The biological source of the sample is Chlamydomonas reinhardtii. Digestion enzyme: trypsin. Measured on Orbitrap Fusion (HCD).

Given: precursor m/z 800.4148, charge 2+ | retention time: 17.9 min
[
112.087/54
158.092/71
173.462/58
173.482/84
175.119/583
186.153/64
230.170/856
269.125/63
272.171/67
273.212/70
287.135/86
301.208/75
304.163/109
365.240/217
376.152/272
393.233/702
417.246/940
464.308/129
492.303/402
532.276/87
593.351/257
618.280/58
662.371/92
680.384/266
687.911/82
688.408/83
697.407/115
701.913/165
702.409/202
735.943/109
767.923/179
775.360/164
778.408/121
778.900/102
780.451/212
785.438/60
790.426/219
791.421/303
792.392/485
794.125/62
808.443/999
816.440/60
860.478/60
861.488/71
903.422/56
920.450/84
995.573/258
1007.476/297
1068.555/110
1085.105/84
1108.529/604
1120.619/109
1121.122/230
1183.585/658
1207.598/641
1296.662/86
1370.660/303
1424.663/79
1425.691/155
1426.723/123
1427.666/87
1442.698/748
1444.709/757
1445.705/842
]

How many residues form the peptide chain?
Length: 11 residues.

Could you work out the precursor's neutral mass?
The expression (m/z − 1.00728) × 2 evaluates to 1598.815 Da.

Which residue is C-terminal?
That is arginine (R).

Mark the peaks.
y1 +R at 175.12, y2 +E at 304.16, y3 +L at 417.25, y4 +D at 532.28, y6 +PY at 792.39, y7 +Q at 920.45, y8 +S at 1007.48, y9 +T at 1108.53, y10 +V at 1207.60, b1 +(tmt)-Y at 393.23, b2 +V at 492.30, b3 +T at 593.35, b4 +S at 680.38, b5 +Q at 808.44, b7 +PY at 1068.56, b8 +D at 1183.59, b9 +L at 1296.66, y1-NH3 at 158.09, y2-NH3 at 287.14, y6-NH3 at 775.36, y7-NH3 at 903.42, b4-H2O at 662.37, b5-H2O at 790.43, a1 at 365.24, a2 at 464.31, a5 at 780.45, internal PYD at 376.15, internal PYDLE at 618.28, Imm-R-NH3 at 112.09, cleaved tag at 230.17

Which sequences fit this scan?
(tmt)-YVTSQPYDLER
P(correct): 99%
Other possibilities: n/a

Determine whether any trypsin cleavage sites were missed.
No missed sites.

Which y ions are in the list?
y1, y2, y3, y4, y6, y7, y8, y9 and y10.

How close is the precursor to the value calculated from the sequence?
The calculated m/z equals 800.4144; accordingly, the error equals +0.4 ppm.